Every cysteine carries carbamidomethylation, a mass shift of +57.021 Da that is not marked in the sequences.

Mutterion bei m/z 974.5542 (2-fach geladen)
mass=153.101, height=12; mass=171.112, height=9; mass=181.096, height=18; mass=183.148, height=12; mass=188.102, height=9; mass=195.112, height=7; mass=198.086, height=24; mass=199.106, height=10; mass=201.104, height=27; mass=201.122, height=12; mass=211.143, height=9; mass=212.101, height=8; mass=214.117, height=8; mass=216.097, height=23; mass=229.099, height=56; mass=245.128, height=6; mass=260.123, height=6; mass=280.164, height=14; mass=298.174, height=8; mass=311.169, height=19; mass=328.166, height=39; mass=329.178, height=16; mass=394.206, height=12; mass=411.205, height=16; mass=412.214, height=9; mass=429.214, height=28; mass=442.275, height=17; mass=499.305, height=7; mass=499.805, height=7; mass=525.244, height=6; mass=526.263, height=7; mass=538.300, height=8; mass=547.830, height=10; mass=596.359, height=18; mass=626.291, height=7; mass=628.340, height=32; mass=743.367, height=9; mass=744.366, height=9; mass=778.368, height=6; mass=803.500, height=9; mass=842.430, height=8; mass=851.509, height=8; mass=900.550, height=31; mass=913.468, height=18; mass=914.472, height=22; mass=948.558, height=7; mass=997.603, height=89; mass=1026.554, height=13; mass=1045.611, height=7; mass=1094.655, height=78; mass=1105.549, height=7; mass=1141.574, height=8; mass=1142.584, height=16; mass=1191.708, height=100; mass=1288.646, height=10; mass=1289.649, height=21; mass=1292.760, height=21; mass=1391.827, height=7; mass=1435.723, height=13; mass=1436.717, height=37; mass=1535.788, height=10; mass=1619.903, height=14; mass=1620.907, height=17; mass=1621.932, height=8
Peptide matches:
1. NTIPMVTPPPPPVFSLLK - 0.99
Modifications: none
Monoisotopic mass: 1947.0903 Da
Explained intensity: 67%
Backbone bonds with an ion: 9 of 17
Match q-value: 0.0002
Protein match: Calcium-activated chloride channel regulator 4 (CLCA4, Q14CN2)
Peak assignments: 171.11 -> internal TP-CO | 181.10 -> internal TP-H2O | 183.15 -> internal IP-CO | 188.10 -> a2 | 195.11 -> internal PP | 198.09 -> b2-H2O | 199.11 -> internal TP | 201.10 -> internal PM-CO | 201.12 -> internal VT | 211.14 -> internal IP | 216.10 -> b2 | 229.10 -> internal PM | 280.16 -> internal VTP-H2O | 298.17 -> internal VTP | 311.17 -> b3-H2O | 328.17 -> internal PMV | 329.18 -> b3 | 429.21 -> internal PMVT | 499.31 -> y9++ | 499.81 -> y9++ isotope | 526.26 -> internal PMVTP | 538.30 -> internal PPPVF | 547.83 -> y10++ | 596.36 -> y11++ | 803.50 -> y7 | 900.55 -> y8 | 997.60 -> y9 | 1094.66 -> y10 | 1191.71 -> y11 | 1292.76 -> y12 | 1391.83 -> y13 | 1619.90 -> y15 | 1620.91 -> y15 isotope
Likely interfering peptide: VNPTVFFDIAVDGEPLGR [z=2] - 214.12 -> b2 | 412.21 -> b4 | 442.28 -> y4 | 628.34 -> y6 | 743.37 -> y7 | 842.43 -> y8 | 913.47 -> y9 | 1026.55 -> y10 | 1141.57 -> y11 | 1288.65 -> y12 | 1435.72 -> y13

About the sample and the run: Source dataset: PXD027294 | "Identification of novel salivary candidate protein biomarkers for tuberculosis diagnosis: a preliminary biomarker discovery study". Taxonomy: Homo sapiens. Experimental condition: material: saliva. Proteolysis: trypsin. Fragment spectra were generated by HCD and measured on Q Exactive.